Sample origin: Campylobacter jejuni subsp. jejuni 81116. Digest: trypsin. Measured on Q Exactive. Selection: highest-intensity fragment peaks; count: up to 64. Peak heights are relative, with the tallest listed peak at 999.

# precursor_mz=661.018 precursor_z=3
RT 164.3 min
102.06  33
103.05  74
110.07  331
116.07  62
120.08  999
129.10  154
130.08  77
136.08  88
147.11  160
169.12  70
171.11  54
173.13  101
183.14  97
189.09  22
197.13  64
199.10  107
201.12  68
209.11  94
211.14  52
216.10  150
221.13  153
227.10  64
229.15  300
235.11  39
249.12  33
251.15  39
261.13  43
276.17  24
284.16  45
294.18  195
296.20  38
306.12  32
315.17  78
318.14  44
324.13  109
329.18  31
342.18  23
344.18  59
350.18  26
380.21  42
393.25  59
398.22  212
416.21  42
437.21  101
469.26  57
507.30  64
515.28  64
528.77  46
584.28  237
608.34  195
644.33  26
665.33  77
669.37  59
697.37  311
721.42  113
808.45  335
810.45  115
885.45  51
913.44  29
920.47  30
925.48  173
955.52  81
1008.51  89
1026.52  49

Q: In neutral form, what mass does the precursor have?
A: 1980.032 Da, found by subtracting 1.00728 from the m/z and multiplying the difference by 3.

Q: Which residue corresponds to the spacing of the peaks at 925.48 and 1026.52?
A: It works out to 101.04, which fits threonine (T) (residue mass 101.05).

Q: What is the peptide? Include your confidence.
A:
1) FIHADLLDTFSLTNVFK (prob. 0.99)

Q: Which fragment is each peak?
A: imm. H at 110.07; imm. F at 120.08; internal SL-CO at 173.13; y(3)++ at 197.13; internal SL at 201.12; internal TN at 216.10; internal TF-CO at 221.13; internal FS at 235.11; internal TF at 249.12; internal IH at 251.15; y(2)-H2O+ at 276.17; y(2)+ at 294.18; internal TNV at 315.17; internal HAD at 324.13; internal LTN at 329.18; b(3)-H2O+ at 380.21; y(3)+ at 393.25; b(3)+ at 398.22; internal SLTN at 416.21; internal IHAD at 437.21; b(4)+ at 469.26; y(4)+ at 507.30; b(5)+ at 584.28; y(5)+ at 608.34; a(6)+ at 669.37; b(6)+ at 697.37; y(6)+ at 721.42; y(7)+ at 808.45; b(7)+ at 810.45; b(8)+ at 925.48; y(8)+ at 955.52; b(9)-H2O+ at 1008.51; b(9)+ at 1026.52

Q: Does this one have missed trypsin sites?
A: Zero missed sites.